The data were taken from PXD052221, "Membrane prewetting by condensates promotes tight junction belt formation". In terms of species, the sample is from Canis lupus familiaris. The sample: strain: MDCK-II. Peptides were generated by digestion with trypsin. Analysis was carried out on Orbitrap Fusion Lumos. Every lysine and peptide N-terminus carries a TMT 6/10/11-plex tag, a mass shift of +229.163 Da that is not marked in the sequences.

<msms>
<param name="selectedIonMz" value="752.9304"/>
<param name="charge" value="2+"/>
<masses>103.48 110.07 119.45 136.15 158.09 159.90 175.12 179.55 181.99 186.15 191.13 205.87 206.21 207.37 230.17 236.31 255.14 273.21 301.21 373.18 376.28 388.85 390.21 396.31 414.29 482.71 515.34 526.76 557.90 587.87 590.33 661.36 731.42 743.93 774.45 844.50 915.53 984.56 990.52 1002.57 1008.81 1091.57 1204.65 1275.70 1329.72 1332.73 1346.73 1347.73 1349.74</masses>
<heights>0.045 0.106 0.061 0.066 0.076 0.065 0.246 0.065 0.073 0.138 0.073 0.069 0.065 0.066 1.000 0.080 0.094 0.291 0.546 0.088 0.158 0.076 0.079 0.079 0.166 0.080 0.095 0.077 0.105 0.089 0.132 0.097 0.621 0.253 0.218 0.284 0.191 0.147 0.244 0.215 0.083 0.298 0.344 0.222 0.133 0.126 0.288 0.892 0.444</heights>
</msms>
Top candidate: ALTSEIASLQSR [confident, 99%]
Modified residues: only the fixed ones
Formula: C61[13C]4H114N17[15N]O22
Theoretical neutral mass: 1503.8460 Da
Explained intensity: 59%
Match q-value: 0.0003
Species: Canis lupus
Fragment matches:
158.09	y1-NH3
175.12	y1
230.17	tag ion
273.21	a1
301.21	b1
373.18	y3-NH3
390.21	y3
414.29	b2
515.34	b3
590.33	y5
661.36	y6
731.42	b5
743.93	precursor-H2O++
774.45	y7
844.50	b6
915.53	b7
984.56	b8-H2O
990.52	y9
1002.57	b8
1091.57	y10
1204.65	y11